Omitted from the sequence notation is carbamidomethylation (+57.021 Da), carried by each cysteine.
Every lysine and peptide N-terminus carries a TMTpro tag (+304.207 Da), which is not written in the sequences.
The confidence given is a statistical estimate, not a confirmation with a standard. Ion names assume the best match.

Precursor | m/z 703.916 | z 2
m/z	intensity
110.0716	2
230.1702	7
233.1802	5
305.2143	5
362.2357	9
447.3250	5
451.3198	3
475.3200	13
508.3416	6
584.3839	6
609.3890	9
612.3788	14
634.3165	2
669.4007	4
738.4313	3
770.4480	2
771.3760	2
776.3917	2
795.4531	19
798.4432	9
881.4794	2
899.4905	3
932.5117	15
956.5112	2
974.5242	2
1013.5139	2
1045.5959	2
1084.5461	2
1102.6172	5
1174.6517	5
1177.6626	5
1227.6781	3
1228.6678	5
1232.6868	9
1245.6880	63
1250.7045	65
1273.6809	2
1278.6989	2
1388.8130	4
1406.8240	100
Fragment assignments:
451.3198 → y(1) +K
508.3416 → y(2) +G
609.3890 → y(3) +T
738.4313 → y(4) +E
795.4531 → y(5) +G
932.5117 → y(6) +H
1045.5959 → y(7) +L
362.2357 → b(1) +G
475.3200 → b(2) +L
612.3788 → b(3) +H
669.4007 → b(4) +G
798.4432 → b(5) +E
899.4905 → b(6) +T
956.5112 → b(7) +G
881.4794 → b(6)-H2O
447.3250 → a(2)
584.3839 → a(3)
770.4480 → a(5)
1406.8240 → precursor
110.0716 → immonium H
305.2143 → tag ion
ID: GLHGETGK
Estimated confidence: 0.99
Monoisotopic mass: 1405.8175 Da; Share of listed intensity explained: 55%; Backbone bonds with an ion: 7 of 7; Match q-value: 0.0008; Source protein: Collagen alpha-6(VI) chain (LOC103065903, A0A9F5IJ11); Position in protein: 1453-1460; Measured neutral mass: 1405.817 Da; Order not fixed by the main ion series: none

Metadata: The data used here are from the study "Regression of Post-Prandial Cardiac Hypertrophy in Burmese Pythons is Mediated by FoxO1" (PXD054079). Sample source (organism): Python bivittatus. Experimental condition: material: heart ventricle tissue; mixed: pooled feeding timepoints (TMT multiplex). The peptides come from proteins digested with trypsin. Note that the instrument was Q Exactive HF-X. Peaks come from MaxQuant's processed lists, in which most multiply charged fragments are given as 1+.